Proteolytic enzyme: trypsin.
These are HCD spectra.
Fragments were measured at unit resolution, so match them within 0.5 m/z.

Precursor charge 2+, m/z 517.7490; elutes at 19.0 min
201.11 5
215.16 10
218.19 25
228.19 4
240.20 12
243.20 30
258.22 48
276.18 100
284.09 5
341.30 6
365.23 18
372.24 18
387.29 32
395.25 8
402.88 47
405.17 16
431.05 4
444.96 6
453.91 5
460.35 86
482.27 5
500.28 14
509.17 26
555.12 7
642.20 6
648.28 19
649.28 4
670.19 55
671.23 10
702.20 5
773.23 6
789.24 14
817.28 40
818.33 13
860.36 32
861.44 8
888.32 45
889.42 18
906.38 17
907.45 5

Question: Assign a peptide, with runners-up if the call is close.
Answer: DDRPGEFAK
Certainty: near certain

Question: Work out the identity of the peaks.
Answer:
276.18 y5 2+
460.35 y8 2+
670.19 b6
402.88 y7 2+
888.32 b8
817.28 b7
387.29 b3
218.19 y2
648.28 y6
889.42 b8 isotope
365.23 y3
818.33 b7 isotope
671.23 b6 isotope
642.20 a6
201.11 y2-NH3
649.28 y6 isotope

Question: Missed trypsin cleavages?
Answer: Count: 0.

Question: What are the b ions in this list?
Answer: b3, b6, b7 and b8.

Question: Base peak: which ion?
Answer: m/z 276.18 = y5 2+; the last 5 residues (GEFAK), charge 2+.